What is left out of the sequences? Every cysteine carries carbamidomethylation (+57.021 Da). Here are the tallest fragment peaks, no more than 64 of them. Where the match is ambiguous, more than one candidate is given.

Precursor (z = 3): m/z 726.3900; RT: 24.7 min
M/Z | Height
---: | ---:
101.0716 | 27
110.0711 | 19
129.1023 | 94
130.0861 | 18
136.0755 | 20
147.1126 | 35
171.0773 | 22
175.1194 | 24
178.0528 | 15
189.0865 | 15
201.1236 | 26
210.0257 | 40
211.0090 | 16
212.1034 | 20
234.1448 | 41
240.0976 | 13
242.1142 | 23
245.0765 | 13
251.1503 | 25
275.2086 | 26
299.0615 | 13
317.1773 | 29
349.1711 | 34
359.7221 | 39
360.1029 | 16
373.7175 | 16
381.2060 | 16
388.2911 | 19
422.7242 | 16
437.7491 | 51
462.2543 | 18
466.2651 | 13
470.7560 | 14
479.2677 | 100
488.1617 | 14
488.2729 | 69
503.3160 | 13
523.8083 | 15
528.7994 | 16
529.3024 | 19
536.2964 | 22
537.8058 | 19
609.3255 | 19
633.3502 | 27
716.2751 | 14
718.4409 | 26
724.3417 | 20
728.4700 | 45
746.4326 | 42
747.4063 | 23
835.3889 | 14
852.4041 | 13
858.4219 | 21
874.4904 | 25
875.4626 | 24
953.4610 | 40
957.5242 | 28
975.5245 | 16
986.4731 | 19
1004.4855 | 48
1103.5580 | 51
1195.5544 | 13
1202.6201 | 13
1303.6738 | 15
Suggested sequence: LHREPIQTVVEQDEDIKK
Confidence in the match: 99%
Modified residues: none
Formula: C94H157N27O32
Monoisotopic mass: 2176.1488 Da
Precursor mass error: -0.3 ppm
Share of listed intensity explained: 61%
Cleavages seen: 12 of 17
Protein: Dynein axonemal heavy chain 2 (DNAH2, Q9P225)
Location: 919-936
Taxon: Homo sapiens
Measured neutral mass: 2176.148 Da
Residues whose order the peaks leave open: L1-H2, R3-E4, E11-E14
Peak labels:
147.1126 → y1
275.2086 → y2
388.2911 → y3
503.3160 → y4
1004.4855 → y8
1103.5580 → y9
1202.6201 → y10
1303.6738 → y11
251.1503 → b2
536.2964 → b4
633.3502 → b5
317.1773 → b5(2+)
746.4326 → b6
373.7175 → b6(2+)
874.4904 → b7
437.7491 → b7(2+)
975.5245 → b8
488.2729 → b8(2+)
537.8058 → b9(2+)
129.1023 → y1-H2O
130.0861 → y1-NH3
858.4219 → y7-NH3
986.4731 → y8-H2O
957.5242 → b8-H2O
479.2677 → b8-H2O(2+)
528.7994 → b9-H2O(2+)
718.4409 → a6
201.1236 → internal TV
245.0765 → internal DE
360.1029 → internal DED
488.1617 → internal QDED
101.0716 → imm(Q)
110.0711 → imm(H)
529.3024 → b9-H2O(2+) iso1

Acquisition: Sample organism: Homo sapiens. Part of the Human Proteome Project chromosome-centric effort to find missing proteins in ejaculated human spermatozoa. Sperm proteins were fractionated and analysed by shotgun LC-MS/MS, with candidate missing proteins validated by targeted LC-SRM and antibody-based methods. The digestion used trypsin. Tandem mass spectra were obtained by HCD.